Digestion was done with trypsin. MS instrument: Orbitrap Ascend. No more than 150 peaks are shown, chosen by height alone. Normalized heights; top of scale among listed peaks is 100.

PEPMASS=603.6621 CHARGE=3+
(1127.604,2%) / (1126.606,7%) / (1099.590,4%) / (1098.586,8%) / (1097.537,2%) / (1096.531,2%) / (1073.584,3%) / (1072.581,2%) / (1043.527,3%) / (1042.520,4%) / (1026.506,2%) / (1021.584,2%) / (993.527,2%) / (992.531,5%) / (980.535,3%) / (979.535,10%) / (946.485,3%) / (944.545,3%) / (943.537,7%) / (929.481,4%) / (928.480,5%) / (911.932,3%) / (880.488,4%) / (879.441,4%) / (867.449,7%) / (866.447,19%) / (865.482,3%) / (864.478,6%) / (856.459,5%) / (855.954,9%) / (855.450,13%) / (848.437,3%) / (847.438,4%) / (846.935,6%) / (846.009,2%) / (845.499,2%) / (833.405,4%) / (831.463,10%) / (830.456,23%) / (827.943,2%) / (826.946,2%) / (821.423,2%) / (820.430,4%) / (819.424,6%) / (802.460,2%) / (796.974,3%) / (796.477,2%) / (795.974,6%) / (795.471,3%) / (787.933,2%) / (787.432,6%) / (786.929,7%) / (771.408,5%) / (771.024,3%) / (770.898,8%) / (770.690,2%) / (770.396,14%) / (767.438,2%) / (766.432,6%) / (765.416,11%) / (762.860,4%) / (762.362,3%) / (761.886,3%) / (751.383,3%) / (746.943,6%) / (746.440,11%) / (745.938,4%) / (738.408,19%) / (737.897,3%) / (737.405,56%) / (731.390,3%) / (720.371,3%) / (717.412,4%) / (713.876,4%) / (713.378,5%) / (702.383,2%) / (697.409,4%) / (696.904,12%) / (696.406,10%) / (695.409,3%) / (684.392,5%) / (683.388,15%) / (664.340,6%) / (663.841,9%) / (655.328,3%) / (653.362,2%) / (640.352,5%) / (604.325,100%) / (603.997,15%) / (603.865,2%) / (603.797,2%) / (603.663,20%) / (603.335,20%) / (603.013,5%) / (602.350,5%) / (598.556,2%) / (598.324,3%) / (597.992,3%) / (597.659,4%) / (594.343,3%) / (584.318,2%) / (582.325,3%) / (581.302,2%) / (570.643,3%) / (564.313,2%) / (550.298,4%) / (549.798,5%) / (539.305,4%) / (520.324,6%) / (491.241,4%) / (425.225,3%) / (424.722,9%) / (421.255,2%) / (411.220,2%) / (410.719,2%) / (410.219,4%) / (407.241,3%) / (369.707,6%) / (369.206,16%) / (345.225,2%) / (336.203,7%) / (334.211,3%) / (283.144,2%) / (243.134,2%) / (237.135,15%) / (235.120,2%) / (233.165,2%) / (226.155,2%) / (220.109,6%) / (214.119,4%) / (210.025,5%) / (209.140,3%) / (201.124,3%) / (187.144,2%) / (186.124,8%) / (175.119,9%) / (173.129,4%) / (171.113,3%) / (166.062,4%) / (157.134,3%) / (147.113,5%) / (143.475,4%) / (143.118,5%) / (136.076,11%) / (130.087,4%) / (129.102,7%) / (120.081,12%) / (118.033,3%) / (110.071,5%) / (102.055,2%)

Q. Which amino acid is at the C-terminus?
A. R, arginine.

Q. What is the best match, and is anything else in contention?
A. VHVALYFIEPTGHGLR
Confidence: 99%

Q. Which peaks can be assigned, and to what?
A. immonium E 102.055, immonium H 110.071, immonium F 120.081, immonium Y 136.076, int VA-CO 143.118, int VA 171.113, y1 175.119, a2 209.140, b2 237.135, int IE 243.134, b3 336.203, y3 345.225, y7^2+ 369.206, y7^2+ isotope 369.707, b4 407.241, int HVAL 421.255, y8-H2O^2+ 424.722, y8-H2O^2+ isotope 425.225, b5 520.324, y5 539.305, y15^3+ 570.643, precursor-H2O^3+ 597.659, precursor-H2O^3+ isotope 597.992, precursor-H2O^3+ 2nd isotope 598.324, precursor^3+ 603.663, precursor^3+ isotope 603.997, y6 640.352, b6 683.388, b6 isotope 684.392, y7 737.405, y7 isotope 738.408, y14^2+ 786.929, y14^2+ isotope 787.432, y14^2+ 2nd isotope 787.933, a7 802.460, b7 830.456, b7 isotope 831.463, y8 866.447, y8 isotope 867.449, b8 943.537, b8 isotope 944.545, y9 979.535, y9 isotope 980.535, b9 1072.581, b9 isotope 1073.584, y10 1126.606, y10 isotope 1127.604